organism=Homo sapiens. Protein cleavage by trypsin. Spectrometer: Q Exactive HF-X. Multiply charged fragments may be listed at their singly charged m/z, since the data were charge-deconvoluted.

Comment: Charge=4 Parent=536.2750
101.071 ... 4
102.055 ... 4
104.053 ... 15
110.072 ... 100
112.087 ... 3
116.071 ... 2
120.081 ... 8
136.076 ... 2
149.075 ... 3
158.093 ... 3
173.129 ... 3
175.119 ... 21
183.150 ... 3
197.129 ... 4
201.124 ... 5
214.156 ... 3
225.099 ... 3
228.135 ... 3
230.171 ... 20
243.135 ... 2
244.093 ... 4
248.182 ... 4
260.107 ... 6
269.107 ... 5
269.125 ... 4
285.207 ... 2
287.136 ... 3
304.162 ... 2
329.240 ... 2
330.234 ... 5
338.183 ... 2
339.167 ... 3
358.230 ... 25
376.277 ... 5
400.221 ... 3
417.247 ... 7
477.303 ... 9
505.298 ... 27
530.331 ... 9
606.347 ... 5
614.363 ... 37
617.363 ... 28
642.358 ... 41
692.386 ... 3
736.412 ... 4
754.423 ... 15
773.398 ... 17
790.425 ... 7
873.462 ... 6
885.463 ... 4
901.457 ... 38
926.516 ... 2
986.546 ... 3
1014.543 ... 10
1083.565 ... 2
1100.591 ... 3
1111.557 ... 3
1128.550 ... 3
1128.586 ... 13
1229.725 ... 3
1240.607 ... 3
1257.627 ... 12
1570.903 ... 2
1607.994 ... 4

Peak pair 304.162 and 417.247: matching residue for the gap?
Observed 113.085, residue mass 113.084, matched to leucine or isoleucine (L/I).

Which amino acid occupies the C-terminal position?
R = arginine.

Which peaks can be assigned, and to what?
175.119 [y1], 304.162 [y2], 417.247 [y3], 530.331 [y4], 617.363 [y5], 754.423 [y6], 885.463 [y7], 1128.550 [y9], 358.230 [b1], 505.298 [b2], 642.358 [b3], 773.398 [b4], 901.457 [b5], 1014.543 [b6], 1128.586 [b7], 1257.627 [b8], 158.093 [y1-NH3], 287.136 [y2-NH3], 400.221 [y3-NH3], 736.412 [y6-H2O], 1111.557 [b7-NH3], 1240.607 [b8-NH3], 330.234 [a1], 477.303 [a2], 614.363 [a3], 873.462 [a5], 986.546 [a6], 1100.591 [a7], 173.129 [int(SL-CO)], 201.124 [int(SL)], 225.099 [int(HS)], 228.135 [int(LN)], 243.135 [int(LE)], 244.093 [int(NE)], 260.107 [int(MQ)], 269.107 [int(HM)], 338.183 [int(HSL)], 101.071 [imm Q], 102.055 [imm E], 104.053 [imm M], 110.072 [imm H], 112.087 [imm R-NH3], 120.081 [imm F], 230.171 [tag ion]

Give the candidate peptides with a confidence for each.
(+229.16)-QFHMQLNEMHSLLER, probability 99%

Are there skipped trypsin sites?
No missed cleavages.

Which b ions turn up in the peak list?
b1, b2, b3, b4, b5, b6, b7 and b8.

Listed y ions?
y1, y2, y3, y4, y5, y6, y7 and y9.

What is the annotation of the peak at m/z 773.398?
The ion b4 gives the peak at m/z 773.398; it corresponds to the first 4 residues (QFHM), charge 1+.